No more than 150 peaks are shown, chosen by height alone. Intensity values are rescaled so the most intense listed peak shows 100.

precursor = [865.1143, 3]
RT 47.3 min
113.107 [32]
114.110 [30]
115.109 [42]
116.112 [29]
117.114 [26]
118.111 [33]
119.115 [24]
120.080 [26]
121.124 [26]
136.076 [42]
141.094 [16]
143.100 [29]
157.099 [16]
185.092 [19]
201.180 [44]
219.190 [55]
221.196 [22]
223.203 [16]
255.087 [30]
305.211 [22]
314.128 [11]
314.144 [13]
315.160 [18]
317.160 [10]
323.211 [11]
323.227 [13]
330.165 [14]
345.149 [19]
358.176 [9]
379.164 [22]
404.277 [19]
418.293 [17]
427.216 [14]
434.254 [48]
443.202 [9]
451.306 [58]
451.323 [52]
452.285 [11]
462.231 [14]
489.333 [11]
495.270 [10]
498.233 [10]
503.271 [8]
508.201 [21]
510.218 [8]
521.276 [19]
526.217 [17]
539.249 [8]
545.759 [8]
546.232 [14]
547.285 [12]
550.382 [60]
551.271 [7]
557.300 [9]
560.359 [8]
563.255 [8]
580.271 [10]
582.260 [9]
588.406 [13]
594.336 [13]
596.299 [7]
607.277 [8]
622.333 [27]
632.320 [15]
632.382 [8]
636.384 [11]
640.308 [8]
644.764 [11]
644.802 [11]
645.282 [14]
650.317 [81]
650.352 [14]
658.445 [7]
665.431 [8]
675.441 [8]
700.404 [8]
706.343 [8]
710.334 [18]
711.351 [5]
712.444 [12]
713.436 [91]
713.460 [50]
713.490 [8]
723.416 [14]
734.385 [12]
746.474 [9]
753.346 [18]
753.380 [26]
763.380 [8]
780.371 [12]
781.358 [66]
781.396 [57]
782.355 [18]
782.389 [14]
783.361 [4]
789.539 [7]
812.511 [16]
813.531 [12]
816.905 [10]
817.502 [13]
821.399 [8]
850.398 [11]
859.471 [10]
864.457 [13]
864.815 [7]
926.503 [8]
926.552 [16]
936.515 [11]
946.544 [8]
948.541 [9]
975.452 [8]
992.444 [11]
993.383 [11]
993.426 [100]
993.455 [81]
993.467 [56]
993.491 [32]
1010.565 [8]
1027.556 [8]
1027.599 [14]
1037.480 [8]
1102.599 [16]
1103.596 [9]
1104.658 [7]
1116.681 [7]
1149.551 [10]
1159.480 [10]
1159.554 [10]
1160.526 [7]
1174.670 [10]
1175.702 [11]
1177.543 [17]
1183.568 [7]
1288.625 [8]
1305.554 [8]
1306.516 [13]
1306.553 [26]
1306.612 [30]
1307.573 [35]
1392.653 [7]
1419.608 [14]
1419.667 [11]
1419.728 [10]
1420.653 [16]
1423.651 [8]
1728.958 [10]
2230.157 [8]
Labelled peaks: reporter = 113.107; reporter = 114.110; reporter = 115.109; reporter = 116.112; reporter = 117.114; reporter = 118.111; reporter = 119.115; Imm-Y = 136.076; whole tag = 305.211; internal SEL = 330.165; internal PSEL = 427.216; b1 = 434.254; y1 = 451.323; internal FTNV = 462.231; b2-H2O = 503.271; b2 = 521.276; y2 = 550.382; a3 = 622.333; b3-H2O = 632.320; b3 = 650.317; y3 = 713.460; b4 = 781.358; b4 M+1 = 782.355; b4 M+2 = 783.361; y4 = 812.511; y5 = 926.552; b6 = 993.455; y6-NH3 = 1010.565; y6 = 1027.599; y7 = 1174.670; b8 = 1177.543; b9 = 1306.553; b10 = 1419.667
Match: [iTRAQ8plex]-ESEMPDPSELFTNVYVK[iTRAQ8plex] (confidence 99%)
Modified residues: an iTRAQ 8-plex tag on the N-terminus and an iTRAQ 8-plex tag on K17
Elemental formula: C102[13C]14H181N25[15N]2O37S
Theoretical neutral mass: 2592.3243 Da
Error: -1.2 ppm
Bonds covered: 14 of 16
Protein: Pyruvate dehydrogenase E1 component subunit alpha (Ahy_A03g011010, A0A444ZV61)
Position in protein: 358-374
Measured neutral mass: 2592.321 Da
Stretches of unproven order: P5-D6, P7-S8

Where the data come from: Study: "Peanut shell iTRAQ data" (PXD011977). Source species: Arachis hypogaea. Conditions of this sample: run type: fraction series; material: shell; extract: high-pH reversed-phase peptide fraction; itraq channels: mixed treatment conditions. Proteolysis: trypsin. Data acquired on TripleTOF 5600.